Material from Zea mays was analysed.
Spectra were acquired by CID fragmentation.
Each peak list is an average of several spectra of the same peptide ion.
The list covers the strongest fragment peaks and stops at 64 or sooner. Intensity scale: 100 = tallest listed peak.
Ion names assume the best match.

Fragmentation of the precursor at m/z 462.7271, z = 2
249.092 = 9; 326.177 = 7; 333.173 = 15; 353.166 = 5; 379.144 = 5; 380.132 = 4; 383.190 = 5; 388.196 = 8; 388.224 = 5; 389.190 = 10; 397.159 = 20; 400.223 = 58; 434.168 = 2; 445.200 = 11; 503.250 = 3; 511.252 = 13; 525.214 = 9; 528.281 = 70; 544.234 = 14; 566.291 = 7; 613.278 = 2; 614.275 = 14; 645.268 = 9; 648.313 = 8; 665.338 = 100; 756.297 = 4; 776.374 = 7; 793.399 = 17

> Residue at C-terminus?
That is arginine (R).

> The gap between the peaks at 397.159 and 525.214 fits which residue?
The spacing of 128.055 matches glutamine (Q), whose residue mass is 128.059.

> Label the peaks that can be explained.
326.177 y3-NH3+; 333.173 y6++; 380.132 b3-NH3+; 397.159 b3+; 400.223 y4+; 511.252 y5-NH3+; 525.214 b4+; 528.281 y5+; 648.313 y6-NH3+; 665.338 y6+; 776.374 y7-NH3+; 793.399 y7+

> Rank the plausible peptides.
  MQHQGPAR (0.99)

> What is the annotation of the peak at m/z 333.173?
The signal at m/z 333.173 corresponds to y6++, namely the last 6 residues (HQGPAR), charge 2+.